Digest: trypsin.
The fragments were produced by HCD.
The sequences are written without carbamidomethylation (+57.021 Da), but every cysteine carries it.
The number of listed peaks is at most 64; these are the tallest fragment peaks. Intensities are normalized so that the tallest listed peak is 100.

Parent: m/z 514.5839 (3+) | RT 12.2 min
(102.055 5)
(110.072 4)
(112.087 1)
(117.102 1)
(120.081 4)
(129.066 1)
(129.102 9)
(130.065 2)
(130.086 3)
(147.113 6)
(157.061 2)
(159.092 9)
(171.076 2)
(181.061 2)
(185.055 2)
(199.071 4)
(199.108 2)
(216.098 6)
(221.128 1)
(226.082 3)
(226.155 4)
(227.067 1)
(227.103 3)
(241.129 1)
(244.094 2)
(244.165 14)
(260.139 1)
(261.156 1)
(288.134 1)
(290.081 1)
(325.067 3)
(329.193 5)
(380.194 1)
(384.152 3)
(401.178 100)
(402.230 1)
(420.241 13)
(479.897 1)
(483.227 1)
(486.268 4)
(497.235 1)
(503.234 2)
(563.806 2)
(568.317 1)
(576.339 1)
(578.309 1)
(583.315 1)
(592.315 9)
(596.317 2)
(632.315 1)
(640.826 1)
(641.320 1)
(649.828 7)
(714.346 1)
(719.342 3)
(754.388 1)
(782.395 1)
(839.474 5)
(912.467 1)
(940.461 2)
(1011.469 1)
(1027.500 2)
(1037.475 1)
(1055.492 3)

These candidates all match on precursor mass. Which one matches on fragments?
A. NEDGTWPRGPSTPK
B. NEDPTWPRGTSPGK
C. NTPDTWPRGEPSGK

Chosen: A (NEDGTWPRGPSTPK).

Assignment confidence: 99%
Assigned peaks: 102.06 (immonium E), 112.09 (immonium R-NH3), 129.10 (y_1-H2O), 130.09 (y_1-NH3), 147.11 (y_1), 159.09 (immonium W), 216.10 (a_2), 226.08 (b_2-H2O), 226.16 (y_2-H2O), 227.07 (b_2-NH3), 244.09 (b_2), 244.17 (y_2), 420.24 (y_8++), 563.81 (y_10++), 583.32 (y_11-H2O++), 592.32 (y_11++), 596.32 (internal PRGPST), 640.83 (y_12-H2O++), 641.32 (y_12-NH3++), 649.83 (y_12++), 714.35 (y_13++), 839.47 (y_8)